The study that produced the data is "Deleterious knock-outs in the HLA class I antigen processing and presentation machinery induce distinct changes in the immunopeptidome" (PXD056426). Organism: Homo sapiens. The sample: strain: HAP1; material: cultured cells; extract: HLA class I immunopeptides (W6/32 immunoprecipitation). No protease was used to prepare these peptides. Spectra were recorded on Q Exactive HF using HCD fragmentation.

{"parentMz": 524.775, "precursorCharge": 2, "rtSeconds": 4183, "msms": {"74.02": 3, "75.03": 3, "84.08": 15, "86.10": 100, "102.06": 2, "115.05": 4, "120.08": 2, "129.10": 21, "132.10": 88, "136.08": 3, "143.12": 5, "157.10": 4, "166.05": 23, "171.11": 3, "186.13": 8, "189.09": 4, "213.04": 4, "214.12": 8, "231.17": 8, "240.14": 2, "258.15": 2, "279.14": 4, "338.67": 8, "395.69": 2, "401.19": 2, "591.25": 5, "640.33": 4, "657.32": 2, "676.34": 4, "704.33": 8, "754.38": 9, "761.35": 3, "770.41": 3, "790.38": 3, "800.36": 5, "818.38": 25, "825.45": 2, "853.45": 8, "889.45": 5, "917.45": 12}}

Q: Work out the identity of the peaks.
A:
- Imm-K-NH3, 84.08
- Imm-L/I, 86.10
- Imm-E, 102.06
- internal GG, 115.05
- internal GV-CO, 129.10
- y(1), 132.10
- internal GI-CO, 143.12
- internal GV, 157.10
- internal GI, 171.11
- internal GGV, 214.12
- y(2), 231.17
- b(2)-H2O, 240.14
- b(2), 258.15
- b(5), 591.25
- b(6)-CH4SO, 640.33
- a(6), 676.34
- b(6), 704.33
- b(8)-CH4SO, 754.38
- b(7), 761.35
- a(8), 790.38
- b(8)-H2O, 800.36
- b(8), 818.38
- b(9)-CH4SO, 853.45
- a(9), 889.45
- b(9), 917.45

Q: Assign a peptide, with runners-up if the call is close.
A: KEEM(+15.99)GIGGVL
Estimated probability: 0.99
Other possibilities: none close

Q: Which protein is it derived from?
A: ATP-citrate synthase (ACLY, P53396), residues 864 to 873.

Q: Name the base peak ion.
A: Ion: Imm-L/I. m/z: 86.10. Corresponds to the immonium ion of leucine or isoleucine.